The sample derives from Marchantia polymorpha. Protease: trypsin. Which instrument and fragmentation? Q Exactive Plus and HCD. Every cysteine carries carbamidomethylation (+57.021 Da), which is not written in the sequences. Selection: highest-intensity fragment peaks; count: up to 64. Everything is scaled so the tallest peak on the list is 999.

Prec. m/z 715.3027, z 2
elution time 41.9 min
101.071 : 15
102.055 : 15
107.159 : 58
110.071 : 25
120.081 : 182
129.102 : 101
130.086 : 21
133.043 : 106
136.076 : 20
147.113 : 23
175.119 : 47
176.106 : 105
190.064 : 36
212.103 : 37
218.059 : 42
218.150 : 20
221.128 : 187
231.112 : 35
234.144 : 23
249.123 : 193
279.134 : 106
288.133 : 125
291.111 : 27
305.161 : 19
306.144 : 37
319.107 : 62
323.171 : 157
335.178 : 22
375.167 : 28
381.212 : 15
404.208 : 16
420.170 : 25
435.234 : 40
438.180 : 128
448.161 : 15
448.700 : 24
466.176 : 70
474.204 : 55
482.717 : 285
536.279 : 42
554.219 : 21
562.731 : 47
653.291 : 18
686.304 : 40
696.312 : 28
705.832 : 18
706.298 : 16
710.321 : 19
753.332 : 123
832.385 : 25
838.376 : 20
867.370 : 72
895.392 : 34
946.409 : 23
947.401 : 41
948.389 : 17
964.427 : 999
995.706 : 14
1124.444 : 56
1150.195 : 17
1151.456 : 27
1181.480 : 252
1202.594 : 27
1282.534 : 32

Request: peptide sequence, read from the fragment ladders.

Precursor record: m/z 715.3027 | charge 2+ | neutral mass 1428.591 Da.

y ladder from the C-terminus, baseline water + proton = 19.018:
y2 279.134: +260.116 = possibly L/I + M(+15.99), or P + Y
y3 435.234: +156.100 = R
y4 536.279: +101.045 = T
y5 696.312: +160.033 = C(+57.02)
y6 753.332: +57.020 = G
y7 867.370: +114.038 = N
y8 964.427: +97.057 = P
y10 1181.480: +217.053 = possibly C(+57.02) + G
y11 1282.534: +101.054 = T
Taking the last y ion from MH+ leaves 147.06 = F

b ions, from the N-terminus, starting at a proton (1.007):
b2 249.123: +248.116 = possibly F + T
b3 306.144: +57.021 = G
b4 466.176: +160.032 = C(+57.02)

These singly charged ions give only part of the sequence: FTGCPNGCTR[260.116].

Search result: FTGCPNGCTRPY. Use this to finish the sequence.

260.116 Da is PY, whose residues add up to 260.116.
Peptide mass: 1428.591 Da (calculated).

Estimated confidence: near certain, 99%
Fragment ions:
- y2, 279.134
- y3, 435.234
- y4, 536.279
- y5, 696.312
- y6, 753.332
- y7, 867.370
- y8, 964.427
- y8++, 482.717
- y9++, 562.731
- y10, 1181.480
- y11, 1282.534
- b2, 249.123
- b3, 306.144
- b4, 466.176
- y8-H2O, 946.409
- y8-NH3, 947.401
- y8-NH3++, 474.204
- y9-NH3++, 554.219
- b2-H2O, 231.112
- b3-H2O, 288.133
- b4-H2O, 448.161
- a2, 221.128
- a4, 438.180
- parent-H2O++, 706.298
- GC-CO internal, 190.064
- PN internal, 212.103
- GC internal, 218.059
- TGC internal, 319.107
- PNGCTR internal, 686.304
- immonium F, 120.081
- immonium C(cam), 133.043
- immonium Y, 136.076